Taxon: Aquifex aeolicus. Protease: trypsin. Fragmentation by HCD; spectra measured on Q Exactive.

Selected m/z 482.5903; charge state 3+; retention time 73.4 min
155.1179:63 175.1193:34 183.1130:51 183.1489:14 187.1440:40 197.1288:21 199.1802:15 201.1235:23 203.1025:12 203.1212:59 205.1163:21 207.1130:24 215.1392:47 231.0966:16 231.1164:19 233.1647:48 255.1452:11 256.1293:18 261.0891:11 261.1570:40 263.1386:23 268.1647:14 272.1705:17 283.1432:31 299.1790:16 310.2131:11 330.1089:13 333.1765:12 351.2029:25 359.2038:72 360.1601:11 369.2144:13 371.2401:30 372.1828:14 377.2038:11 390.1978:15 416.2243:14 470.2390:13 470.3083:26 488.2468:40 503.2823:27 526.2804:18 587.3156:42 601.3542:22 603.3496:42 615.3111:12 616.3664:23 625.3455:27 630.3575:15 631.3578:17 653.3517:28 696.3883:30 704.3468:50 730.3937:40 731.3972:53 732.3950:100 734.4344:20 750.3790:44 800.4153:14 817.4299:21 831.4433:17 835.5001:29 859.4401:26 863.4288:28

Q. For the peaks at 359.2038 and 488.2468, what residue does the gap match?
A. The residue matching the gap of 129.0430 is glutamate (E), residue mass 129.0426.

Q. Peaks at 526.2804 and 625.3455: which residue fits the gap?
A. The step is 99.0651; valine (V) has residue mass 99.0684 and matches it.

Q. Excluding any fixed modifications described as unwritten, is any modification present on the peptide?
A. No modifications to list.

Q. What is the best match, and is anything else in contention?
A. KPWNVAYVEPSR (confidence 98%)

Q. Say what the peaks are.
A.
* 175.12 = y1
* 359.20 = y3
* 470.24 = y4-H2O
* 488.25 = y4
* 526.28 = b4
* 587.32 = y5
* 625.35 = b5
* 696.39 = b6
* 750.38 = y6
* 859.44 = b7